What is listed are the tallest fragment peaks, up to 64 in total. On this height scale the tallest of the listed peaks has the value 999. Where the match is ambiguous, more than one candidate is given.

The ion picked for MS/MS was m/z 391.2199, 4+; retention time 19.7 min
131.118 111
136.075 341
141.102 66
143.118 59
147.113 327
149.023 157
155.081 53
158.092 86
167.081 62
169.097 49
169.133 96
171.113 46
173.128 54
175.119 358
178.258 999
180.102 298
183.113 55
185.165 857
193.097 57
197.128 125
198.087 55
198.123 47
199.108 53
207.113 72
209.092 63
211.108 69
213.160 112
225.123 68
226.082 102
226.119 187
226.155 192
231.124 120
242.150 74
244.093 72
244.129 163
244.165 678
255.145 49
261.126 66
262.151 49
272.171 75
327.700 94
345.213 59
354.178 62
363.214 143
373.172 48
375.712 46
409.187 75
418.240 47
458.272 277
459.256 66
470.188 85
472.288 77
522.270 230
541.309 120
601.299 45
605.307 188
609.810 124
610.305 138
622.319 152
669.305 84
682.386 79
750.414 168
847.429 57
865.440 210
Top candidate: LVIQDKN(deam)KYNTPK
Estimated confidence: fairly high, 95%
Other possibilities: none close
Chemical formula: C70H116N18O22; Precursor mass error: -0.4 ppm; From protein: Large ribosomal subunit protein uL18 (RPL5, P46777); Protein's organism: Homo sapiens; Stretches of unproven order: L1-V2, I3-K6
Peak labels: 147.113 (y1); 244.165 (y2); 345.213 (y3); 459.256 (y4); 622.319 (y5); 750.414 (y6); 375.712 (y6++); 865.440 (y7); 213.160 (b2); 226.155 (y2-H2O); 847.429 (y7-H2O); 609.810 (y10-H2O++); 610.305 (y10-NH3++); 185.165 (a2); 136.075 (immonium Y)

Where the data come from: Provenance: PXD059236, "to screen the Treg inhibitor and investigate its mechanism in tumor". Derived from Homo sapiens. The study repurposes the cardiac glycoside Lanatoside C (Lac) as an inhibitor of the FOXP3/RUNX1 complex in regulatory T cells. Lac causes proteasomal degradation of RUNX1. To find the E3 ligase responsible, HEK293T cells expressing tagged RUNX1 were treated with MG132 and Lac, and RUNX1 immunoprecipitates (with IgG control) were analysed by IP-MS in three biological replicates. Conditions of this sample: strain: HEK293T expressing RUNX1-Clu-Myc; genotype: overexpression of RUNX1-Clu-Myc; treatment: MG132 then Lanatoside C; dose: MG132 5 µM; time: MG132 1 h, then Lanatoside C 6 h. Proteolysis: trypsin. Spectra from Orbitrap Fusion Lumos, fragmentation method HCD.